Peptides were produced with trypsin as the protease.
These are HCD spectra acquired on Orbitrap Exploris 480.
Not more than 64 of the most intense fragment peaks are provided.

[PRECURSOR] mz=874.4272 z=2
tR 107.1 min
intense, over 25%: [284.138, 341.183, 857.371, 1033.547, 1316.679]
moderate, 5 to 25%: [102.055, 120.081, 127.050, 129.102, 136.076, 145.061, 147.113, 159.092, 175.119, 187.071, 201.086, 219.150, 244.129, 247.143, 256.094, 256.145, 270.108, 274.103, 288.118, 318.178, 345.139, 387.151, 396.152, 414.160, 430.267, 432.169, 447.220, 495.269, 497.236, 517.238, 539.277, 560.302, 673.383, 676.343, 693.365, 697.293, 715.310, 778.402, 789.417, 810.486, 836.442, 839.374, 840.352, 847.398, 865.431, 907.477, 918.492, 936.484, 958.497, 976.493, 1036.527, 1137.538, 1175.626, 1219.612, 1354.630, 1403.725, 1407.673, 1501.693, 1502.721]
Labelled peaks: 244.129 is y_3, 341.183 is y_4, 539.277 is y_6, 676.343 is y_7, 789.417 is y_8, 936.484 is y_9, 1033.547 is y_10, 1219.612 is y_11, 1316.679 is y_12, 1403.725 is y_13, 145.061 is b_2, 274.103 is b_3, 345.139 is b_4, 432.169 is b_5, 715.310 is b_7, 1407.673 is b_13, 918.492 is y_9-H2O, 693.365 is y_13-H2O++, 127.050 is b_2-H2O, 256.094 is b_3-H2O, 414.160 is b_5-H2O, 697.293 is b_7-H2O, 865.431 is parent-H2O++, 201.086 is EA internal, 256.145 is PW-CO internal, 270.108 is SEA-H2O internal, 284.138 is PW internal, 288.118 is SEA internal, 495.269 is PFIH internal, 778.402 is PWPFIH internal, 102.055 is imm. E, 120.081 is imm. F, 159.092 is imm. W
Shortlist: {"GSEASPWPFIHPTPPAG": "very strong"}
Molecular formula: C82H114N20O23; Precursor error: +1.9 ppm; Explained intensity: 65%; Measured neutral mass: 1746.840 Da